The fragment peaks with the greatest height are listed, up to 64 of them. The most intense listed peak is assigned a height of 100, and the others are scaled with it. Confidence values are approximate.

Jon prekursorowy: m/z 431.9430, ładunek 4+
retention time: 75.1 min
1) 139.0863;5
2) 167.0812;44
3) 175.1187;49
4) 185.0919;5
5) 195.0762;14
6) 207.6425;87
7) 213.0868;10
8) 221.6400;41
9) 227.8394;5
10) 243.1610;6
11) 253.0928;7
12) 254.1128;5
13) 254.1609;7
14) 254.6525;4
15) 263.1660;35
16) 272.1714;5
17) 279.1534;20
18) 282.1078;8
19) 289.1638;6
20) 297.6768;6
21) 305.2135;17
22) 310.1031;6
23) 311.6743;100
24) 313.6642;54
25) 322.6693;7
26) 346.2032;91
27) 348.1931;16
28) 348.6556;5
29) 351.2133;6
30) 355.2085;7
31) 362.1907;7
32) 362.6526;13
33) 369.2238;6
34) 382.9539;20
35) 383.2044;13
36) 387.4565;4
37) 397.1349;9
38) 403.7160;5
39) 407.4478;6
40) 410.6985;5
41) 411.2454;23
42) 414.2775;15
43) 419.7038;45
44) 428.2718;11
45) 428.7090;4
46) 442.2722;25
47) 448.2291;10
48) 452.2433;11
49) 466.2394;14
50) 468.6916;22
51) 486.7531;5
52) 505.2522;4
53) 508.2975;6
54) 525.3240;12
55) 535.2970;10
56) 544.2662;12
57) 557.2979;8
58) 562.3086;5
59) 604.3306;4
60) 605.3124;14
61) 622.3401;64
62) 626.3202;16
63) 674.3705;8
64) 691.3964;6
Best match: [TMTpro]-HDS[Phospho]PDPS[Phospho]PPRR
ID confidence: almost certain, 99%
Competing matches: none in contention
PTMs: a TMTpro tag on the N-terminus, phosphorylation on S3 and phosphorylation on S7
Calculated mass: 1723.7405 Da
Explained intensity: 51%
Protein match: BUD13 homolog (BUD13, Q9BRD0)
Observed mass: 1723.743 Da
Ions assigned: y1 (175.1187); int(PD-CO) (185.0919); int(PD) (213.0868); b1 2+ (221.6400); int(PR) (254.1609); y4-NH3 2+ (254.6525); y4 2+ (263.1660); b2 2+ (279.1534); y5-H3PO4 2+ (297.6768); cleaved tag (305.2135); b3-H3PO4 2+ (313.6642); y6-H3PO4 2+ (346.2032); int(PPR) (351.2133); b4-H3PO4 2+ (362.1907); b3 2+ (362.6526); y7-H3PO4 2+ (403.7160); precursor-H3PO4 4+ (407.4478); y3-NH3 (411.2454); a1 (414.2775); b5-H3PO4 2+ (419.7038); y3 (428.2718); b1 (442.2722); y8-H3PO4 2+ (452.2433); b5 2+ (468.6916); y4-NH3 (508.2975); y4 (525.3240); b2 (557.2979); b3-H3PO4 (626.3202); y6-H3PO4 (691.3964)

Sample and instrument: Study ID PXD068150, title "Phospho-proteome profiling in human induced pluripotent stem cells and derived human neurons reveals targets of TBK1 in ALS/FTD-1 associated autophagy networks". The biological source of the sample is Homo sapiens. Conditions of this sample: method: TMTpro 18-plex, Orbitrap HCD MS2. The proteins were cleaved with trypsin. Peptide fragmentation: HCD.